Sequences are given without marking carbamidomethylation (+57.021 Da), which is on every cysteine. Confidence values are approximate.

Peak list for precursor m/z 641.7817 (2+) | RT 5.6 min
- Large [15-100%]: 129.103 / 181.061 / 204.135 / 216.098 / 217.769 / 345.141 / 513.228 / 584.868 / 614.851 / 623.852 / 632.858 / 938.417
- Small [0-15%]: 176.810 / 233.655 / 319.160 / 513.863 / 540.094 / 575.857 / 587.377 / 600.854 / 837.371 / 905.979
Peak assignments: 204.135 y2; 319.160 y3; 837.371 y7; 938.417 y8; 216.098 b2; 345.141 b3; 129.103 y1-H2O
Likeliest peptide: SQETCTEKDGK
Match probability: 0.99
Could also be: none in contention
Formula: C49H83N15O23S | Calculated mass: 1281.5507 Da | Intensity explained: 37% | Measured neutral mass: 1281.549 Da | Residues the ladder does not order: S1-Q2, C5-K8, G10-K11

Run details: Material from Mus musculus was analysed. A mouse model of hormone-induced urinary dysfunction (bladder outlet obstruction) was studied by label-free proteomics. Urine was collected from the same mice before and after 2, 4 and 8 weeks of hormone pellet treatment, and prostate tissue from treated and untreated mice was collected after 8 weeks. Conditions of this sample: material: prostate; treatment: untreated; time: 8 weeks. Cleaved with trypsin. Fragmentation by HCD; spectra measured on Q Exactive.